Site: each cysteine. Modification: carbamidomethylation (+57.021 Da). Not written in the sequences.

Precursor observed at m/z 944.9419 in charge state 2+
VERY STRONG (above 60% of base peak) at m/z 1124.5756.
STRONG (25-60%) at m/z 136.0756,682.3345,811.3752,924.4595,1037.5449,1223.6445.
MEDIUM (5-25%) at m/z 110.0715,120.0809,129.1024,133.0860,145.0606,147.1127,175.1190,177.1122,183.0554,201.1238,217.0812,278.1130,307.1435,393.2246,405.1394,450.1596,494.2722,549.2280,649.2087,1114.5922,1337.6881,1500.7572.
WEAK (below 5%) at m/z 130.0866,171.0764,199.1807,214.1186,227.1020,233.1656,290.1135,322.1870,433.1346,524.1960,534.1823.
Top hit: TDN[+0.9840]GYNVSIIEGMTAFR
Est. probability: 95%
Could also be: n/a
Chemical formula: C81H125N21O29S
Precursor error: +1.0 ppm
Matched intensity: 77%
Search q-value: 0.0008
Ion assignments: imm. F 120.0809 | imm. Y 136.0756 | y1 175.1190 | internal SI 201.1238 | internal NV 214.1186 | b2 217.0812 | internal YN 278.1130 | y2 322.1870 | y3 393.2246 | internal N[+0.9840]GYN 450.1596 | y4 494.2722 | b5-H2O 534.1823 | b6-NH3 649.2087 | y6 682.3345 | y7 811.3752 | y8 924.4595 | y9 1037.5449 | y10 1124.5756 | y11 1223.6445 | y12 1337.6881 | y13 1500.7572

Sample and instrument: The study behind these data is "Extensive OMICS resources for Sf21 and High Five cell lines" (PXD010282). The study covers Spodoptera frugiperda and Trichoplusia ni. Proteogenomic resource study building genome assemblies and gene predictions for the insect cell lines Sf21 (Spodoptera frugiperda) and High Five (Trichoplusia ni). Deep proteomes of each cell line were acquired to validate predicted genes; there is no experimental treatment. Sample conditions: strain: Sf21; material: cells; extract: tryptic peptides, high pH reversed-phase prefractionated; method: MaxQuant Andromeda peak list, HCD FTMS. Proteins were subjected to digestion with trypsin. Charge deconvolution was applied to those fragments whose charge was readable.